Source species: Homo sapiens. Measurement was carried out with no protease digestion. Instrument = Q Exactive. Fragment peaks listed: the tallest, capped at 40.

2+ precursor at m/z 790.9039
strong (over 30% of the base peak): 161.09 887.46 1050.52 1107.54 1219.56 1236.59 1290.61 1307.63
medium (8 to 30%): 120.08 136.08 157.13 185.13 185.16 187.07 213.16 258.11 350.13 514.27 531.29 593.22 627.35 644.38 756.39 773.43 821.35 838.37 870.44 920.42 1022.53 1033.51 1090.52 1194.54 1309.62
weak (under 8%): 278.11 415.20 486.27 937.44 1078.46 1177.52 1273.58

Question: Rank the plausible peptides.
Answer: IVGNFLENYGEALAA (0.99)

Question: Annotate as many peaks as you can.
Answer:
- Imm-F, 120.08
- Imm-Y, 136.08
- AL-CO internal, 157.13
- y2+, 161.09
- AL internal, 185.13
- a2+, 185.16
- GE internal, 187.07
- b2+, 213.16
- GEA internal, 258.11
- NY internal, 278.11
- YGE internal, 350.13
- b5-NH3+, 514.27
- b5+, 531.29
- b6-NH3+, 627.35
- b6+, 644.38
- b7-NH3+, 756.39
- b7+, 773.43
- b8-NH3+, 870.44
- b8+, 887.46
- y9+, 937.44
- a9+, 1022.53
- b9-NH3+, 1033.51
- b9+, 1050.52
- b10-NH3+, 1090.52
- b10+, 1107.54
- b11-NH3+, 1219.56
- b11+, 1236.59
- b12-NH3+, 1290.61
- b12+, 1307.63

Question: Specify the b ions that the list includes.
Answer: b2, b5, b6, b7, b8, b9, b10, b11 and b12.